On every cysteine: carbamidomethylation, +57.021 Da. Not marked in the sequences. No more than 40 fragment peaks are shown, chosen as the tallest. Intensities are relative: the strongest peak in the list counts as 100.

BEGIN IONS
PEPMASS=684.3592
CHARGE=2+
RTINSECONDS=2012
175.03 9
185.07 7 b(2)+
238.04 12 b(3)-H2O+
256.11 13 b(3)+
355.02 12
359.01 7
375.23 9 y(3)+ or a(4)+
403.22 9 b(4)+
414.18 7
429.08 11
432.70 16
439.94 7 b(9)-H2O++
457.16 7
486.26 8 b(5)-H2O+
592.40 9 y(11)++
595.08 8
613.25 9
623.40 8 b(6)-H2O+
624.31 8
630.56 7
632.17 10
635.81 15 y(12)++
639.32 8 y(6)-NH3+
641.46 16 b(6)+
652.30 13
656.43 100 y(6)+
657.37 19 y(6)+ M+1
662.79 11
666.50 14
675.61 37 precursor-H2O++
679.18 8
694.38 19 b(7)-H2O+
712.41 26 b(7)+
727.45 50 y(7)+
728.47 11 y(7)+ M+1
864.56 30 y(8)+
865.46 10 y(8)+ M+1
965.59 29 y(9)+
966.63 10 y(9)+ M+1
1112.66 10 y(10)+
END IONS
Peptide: PSAFTHAPSPSLR
How sure: confident
Competing matches: n/a
PTMs: none | Elemental formula: C61H94N18O18 | Monoisotopic mass: 1366.6993 Da | Precursor mass error: +3.3 ppm | Explained intensity: 75% | Bonds covered: 7 of 12 | Order taken from the database: P8-R13

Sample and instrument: The sample originates from Methylorubrum extorquens PA1. The sample: strain: PA1; material: bacterial cells. Proteins were proteolysed with trypsin. Instrument: Orbitrap Fusion; fragmentation: HCD. Low-resolution MS/MS; allow 0.5 m/z on fragment masses.